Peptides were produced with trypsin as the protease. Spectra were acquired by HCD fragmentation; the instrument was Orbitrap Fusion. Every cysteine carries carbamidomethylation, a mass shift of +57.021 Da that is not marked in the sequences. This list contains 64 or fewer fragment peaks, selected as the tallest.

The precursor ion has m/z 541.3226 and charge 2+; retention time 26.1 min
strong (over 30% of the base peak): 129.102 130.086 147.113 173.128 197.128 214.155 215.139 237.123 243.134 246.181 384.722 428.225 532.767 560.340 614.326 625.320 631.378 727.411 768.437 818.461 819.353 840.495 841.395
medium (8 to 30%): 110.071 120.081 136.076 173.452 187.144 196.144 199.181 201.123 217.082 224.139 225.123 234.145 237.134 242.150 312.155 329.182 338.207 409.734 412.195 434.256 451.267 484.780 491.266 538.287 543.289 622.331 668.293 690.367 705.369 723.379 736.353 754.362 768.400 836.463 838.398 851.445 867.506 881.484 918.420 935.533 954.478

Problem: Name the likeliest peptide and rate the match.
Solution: ITVHAGGSLVK - secure

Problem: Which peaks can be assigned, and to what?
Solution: 110.071 immonium H; 129.102 y1-H2O; 130.086 y1-NH3; 147.113 y1; 173.128 int. TV-CO; 187.144 a2; 197.128 b2-H2O; 201.123 int. TV; 215.139 b2; 237.134 int. VH; 246.181 y2; 384.722 y8²⁺; 409.734 b9-H2O²⁺; 434.256 y9²⁺; 451.267 b4; 484.780 y10²⁺; 560.340 y6; 631.378 y7; 705.369 b8-H2O; 723.379 b8; 768.437 y8; 836.463 b9; 867.506 y9; 935.533 b10
Probable second peptide in the scan: QLSESYEVK, 2+, precursor 541.77. Ions: 242.150 b2; 329.182 b3; 538.287 y4; 625.320 y5; 754.362 y6; 841.395 y7; 954.478 y8